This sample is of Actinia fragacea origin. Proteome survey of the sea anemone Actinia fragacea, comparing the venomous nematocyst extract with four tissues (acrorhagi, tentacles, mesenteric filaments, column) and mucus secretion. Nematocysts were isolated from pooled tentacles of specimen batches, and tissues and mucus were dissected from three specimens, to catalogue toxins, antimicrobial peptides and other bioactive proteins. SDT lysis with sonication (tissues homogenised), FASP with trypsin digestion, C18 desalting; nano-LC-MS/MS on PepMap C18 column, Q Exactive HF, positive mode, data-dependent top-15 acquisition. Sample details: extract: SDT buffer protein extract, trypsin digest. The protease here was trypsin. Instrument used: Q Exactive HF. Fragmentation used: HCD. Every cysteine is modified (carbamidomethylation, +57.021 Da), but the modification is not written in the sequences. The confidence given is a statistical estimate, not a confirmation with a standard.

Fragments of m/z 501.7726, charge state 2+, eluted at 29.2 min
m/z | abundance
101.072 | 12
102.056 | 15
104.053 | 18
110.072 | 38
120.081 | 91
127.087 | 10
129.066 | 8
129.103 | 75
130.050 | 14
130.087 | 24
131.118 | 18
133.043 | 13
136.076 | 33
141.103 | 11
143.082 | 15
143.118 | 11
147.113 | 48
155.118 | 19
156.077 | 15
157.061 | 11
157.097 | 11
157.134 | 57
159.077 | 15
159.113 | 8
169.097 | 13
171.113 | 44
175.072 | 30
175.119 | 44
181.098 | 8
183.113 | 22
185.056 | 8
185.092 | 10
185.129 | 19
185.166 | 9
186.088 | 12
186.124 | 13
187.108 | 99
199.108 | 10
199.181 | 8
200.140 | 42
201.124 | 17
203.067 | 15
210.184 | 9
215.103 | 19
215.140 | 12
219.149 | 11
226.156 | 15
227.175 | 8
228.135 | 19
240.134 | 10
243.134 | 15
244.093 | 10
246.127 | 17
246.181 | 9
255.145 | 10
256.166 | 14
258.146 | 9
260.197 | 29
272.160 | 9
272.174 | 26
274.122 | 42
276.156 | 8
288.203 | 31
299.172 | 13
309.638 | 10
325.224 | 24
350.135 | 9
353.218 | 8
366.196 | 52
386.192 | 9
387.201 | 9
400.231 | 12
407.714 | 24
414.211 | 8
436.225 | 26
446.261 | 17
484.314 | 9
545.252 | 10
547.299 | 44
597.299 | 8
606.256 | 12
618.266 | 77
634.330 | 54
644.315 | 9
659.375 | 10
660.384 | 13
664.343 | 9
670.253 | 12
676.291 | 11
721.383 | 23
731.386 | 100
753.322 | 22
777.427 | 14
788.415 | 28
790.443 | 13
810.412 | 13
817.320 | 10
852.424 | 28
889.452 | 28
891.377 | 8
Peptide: IGTPSFQPR
How sure: confident, 99%
Modified residues: none
Calculated mass: 1001.5294 Da
Mass error: +1.2 ppm
Intensity explained: 23%
Bond coverage: 8 of 8
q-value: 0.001
Protein: Neural cell adhesion molecule 2-like isoform X1 (LOC116303033, A0A6P8IN98)
Location: 619-627
Measured neutral mass: 1001.531 Da
Specificity: one end was not made by the enzyme
Fragment annotation:
y1	175.119
y2	272.174
y3	400.231
y4	547.299
y5	634.330
y6(2+)	366.196
y8	889.452
b2	171.113
b3	272.160
y2-17	255.145
y7-18(2+)	407.714
y8-18(2+)	436.225
b8-18	810.412
a2	143.118
imm. Q	101.072
imm. F	120.081